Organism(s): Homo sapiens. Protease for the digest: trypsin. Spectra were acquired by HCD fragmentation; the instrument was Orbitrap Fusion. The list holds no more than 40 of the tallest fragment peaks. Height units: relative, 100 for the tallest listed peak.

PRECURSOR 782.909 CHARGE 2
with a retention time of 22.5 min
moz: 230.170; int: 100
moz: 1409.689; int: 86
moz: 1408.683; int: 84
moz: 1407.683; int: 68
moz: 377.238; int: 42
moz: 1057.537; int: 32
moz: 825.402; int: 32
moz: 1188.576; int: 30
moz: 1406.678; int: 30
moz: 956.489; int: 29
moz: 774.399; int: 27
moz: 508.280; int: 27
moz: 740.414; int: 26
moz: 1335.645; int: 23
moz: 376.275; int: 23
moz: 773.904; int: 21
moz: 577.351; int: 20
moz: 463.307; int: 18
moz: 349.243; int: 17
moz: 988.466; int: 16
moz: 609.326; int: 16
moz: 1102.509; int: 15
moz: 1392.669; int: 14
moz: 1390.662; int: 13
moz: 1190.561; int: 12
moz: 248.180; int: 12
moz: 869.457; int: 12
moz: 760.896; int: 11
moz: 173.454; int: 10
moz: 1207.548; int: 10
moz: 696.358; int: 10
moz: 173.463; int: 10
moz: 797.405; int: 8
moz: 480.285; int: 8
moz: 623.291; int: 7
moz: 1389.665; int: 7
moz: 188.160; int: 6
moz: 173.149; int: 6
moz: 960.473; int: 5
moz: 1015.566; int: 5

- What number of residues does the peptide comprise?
  9 residues long.

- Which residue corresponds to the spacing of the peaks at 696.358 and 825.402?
  The gap comes to 129.044. The residue that fits is glutamate (E), residue mass 129.043.

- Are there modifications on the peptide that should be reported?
  Reportable modification: yes; a TMT 6/10/11-plex tag on the N-terminus and a TMT 6/10/11-plex tag on K9.

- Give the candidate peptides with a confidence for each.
  [+229.1629]-FMTSEYNSK[+229.1629]
ID confidence: confident, 99%

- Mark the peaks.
  230.170: whole tag, 349.243: a1, 376.275: y1, 377.238: b1, 463.307: y2, 480.285: a2, 508.280: b2, 577.351: y3, 609.326: b3, 696.358: b4, 740.414: y4, 773.904: precursor-H2O 2+, 774.399: precursor-NH3 2+, 797.405: a5, 825.402: b5, 869.457: y5, 956.489: y6, 960.473: a6, 988.466: b6, 1057.537: y7, 1102.509: b7, 1188.576: y8